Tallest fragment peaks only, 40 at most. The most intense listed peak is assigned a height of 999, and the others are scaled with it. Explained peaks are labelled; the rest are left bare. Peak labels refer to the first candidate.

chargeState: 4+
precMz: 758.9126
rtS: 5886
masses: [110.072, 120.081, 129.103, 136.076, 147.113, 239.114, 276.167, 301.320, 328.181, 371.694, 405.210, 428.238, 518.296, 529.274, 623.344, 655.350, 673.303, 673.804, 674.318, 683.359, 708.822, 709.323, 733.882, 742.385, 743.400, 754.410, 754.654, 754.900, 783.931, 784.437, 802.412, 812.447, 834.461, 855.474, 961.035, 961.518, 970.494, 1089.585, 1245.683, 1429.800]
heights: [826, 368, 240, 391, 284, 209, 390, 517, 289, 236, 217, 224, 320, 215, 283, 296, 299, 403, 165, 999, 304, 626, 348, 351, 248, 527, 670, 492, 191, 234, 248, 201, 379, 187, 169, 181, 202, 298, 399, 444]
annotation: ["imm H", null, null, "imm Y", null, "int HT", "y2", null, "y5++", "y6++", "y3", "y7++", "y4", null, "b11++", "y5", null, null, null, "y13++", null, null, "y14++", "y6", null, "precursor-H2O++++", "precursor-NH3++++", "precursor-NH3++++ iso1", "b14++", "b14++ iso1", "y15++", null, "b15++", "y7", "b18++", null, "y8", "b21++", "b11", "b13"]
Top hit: SPLVSRLTLYDIAHTPGVAADLSHIETR (confidence 90%)
Mods: none; Molecular formula: C134H218N38O42; Monoisotopic mass: 3031.6091 Da; Intensity explained: 71%; Organism: Mus musculus; Measured neutral mass: 3031.621 Da; Order not fixed by the main ion series: S1-D11, I12-A13, P16-V18, T27-R28

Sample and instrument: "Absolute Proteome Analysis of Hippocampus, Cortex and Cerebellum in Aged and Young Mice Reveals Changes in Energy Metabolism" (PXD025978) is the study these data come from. Organism: Mus musculus. The sample: strain: C57BL/10J; extract: SDS lysate, MED FASP LysC and trypsin digest. The digestion used trypsin. Fragment spectra were generated by HCD and measured on Q Exactive HF.